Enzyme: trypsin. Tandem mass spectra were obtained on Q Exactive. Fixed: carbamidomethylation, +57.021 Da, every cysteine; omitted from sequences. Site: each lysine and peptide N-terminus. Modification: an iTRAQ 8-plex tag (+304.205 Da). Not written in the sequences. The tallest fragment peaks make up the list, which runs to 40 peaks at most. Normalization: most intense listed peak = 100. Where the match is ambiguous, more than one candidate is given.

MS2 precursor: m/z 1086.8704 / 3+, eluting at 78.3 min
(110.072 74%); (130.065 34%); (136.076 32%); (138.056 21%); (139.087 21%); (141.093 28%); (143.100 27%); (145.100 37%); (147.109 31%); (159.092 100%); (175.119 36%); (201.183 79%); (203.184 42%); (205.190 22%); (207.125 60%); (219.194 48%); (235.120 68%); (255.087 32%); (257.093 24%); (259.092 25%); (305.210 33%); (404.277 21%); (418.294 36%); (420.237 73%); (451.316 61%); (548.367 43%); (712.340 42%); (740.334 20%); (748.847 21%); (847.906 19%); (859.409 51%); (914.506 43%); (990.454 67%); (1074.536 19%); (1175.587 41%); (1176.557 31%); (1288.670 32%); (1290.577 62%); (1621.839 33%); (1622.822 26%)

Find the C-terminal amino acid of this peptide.
Arginine, R.

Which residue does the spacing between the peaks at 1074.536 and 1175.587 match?
That is a gap of 101.051, so it matches threonine (T) (residue mass 101.048).

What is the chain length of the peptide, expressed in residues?
It contains 25 residues.

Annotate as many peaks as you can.
110.072 = immonium H | 136.076 = immonium Y | 159.092 = immonium W | 175.119 = y1 | 207.125 = int(PH-CO) | 235.120 = int(PH) | 420.237 = b1 | 712.340 = b3 | 847.906 = b11++ | 859.409 = b4 | 914.506 = y9 | 990.454 = b5 | 1074.536 = y10 | 1175.587 = y11 | 1288.670 = y12 | 1290.577 = b7 | 1621.839 = y15

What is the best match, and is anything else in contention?
DYEFMWNPHLGYILTCPSNLGTGLR
Chance of being right: 99%